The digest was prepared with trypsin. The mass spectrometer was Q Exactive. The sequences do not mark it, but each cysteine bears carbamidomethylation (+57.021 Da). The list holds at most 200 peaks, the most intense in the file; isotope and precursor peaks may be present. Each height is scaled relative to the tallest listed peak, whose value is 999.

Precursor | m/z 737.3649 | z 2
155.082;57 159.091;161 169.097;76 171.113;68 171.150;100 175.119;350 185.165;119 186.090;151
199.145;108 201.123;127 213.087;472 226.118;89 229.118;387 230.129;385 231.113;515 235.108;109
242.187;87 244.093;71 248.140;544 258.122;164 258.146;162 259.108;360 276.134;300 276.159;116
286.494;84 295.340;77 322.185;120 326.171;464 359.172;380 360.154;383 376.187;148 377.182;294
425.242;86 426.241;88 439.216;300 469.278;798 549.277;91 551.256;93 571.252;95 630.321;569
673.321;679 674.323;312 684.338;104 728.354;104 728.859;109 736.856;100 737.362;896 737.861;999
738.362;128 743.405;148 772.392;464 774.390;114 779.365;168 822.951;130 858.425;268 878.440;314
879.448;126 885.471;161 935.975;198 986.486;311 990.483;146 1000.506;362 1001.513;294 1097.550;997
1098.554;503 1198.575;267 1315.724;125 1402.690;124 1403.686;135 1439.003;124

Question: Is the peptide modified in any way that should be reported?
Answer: Negative.

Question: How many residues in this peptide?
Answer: 12 residues in total.

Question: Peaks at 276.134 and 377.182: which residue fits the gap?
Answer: The spacing of 101.048 matches threonine (T), whose residue mass is 101.048.

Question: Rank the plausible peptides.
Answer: QFTPDLVSFYEK - 99%

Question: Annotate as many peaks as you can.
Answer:
- 201.123: internal DL-CO
- 213.087: internal PD
- 229.118: internal DL
- 235.108: internal SF
- 248.140: a2
- 258.122: b2-H2O
- 258.146: y2-H2O
- 259.108: b2-NH3
- 276.134: b2
- 276.159: y2
- 326.171: internal PDL
- 359.172: b3-H2O
- 360.154: b3-NH3
- 377.182: b3
- 425.242: internal PDLV
- 439.216: y3
- 549.277: y9²⁺
- 571.252: b5-H2O
- 673.321: y5
- 674.323: y5 13C
- 684.338: b6-H2O
- 728.354: prec-H2O²⁺
- 728.859: prec-NH3²⁺
- 737.362: prec²⁺
- 737.861: prec²⁺ 13C
- 738.362: prec²⁺ 13C2
- 772.392: y6
- 885.471: y7
- 1000.506: y8
- 1001.513: y8 13C
- 1097.550: y9
- 1098.554: y9 13C
- 1198.575: b10

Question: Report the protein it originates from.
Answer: Thioredoxin-like fold domain-containing protein (THAPSDRAFT_19465, B8C4N4, Thalassiosira pseudonana), residues 17 to 28.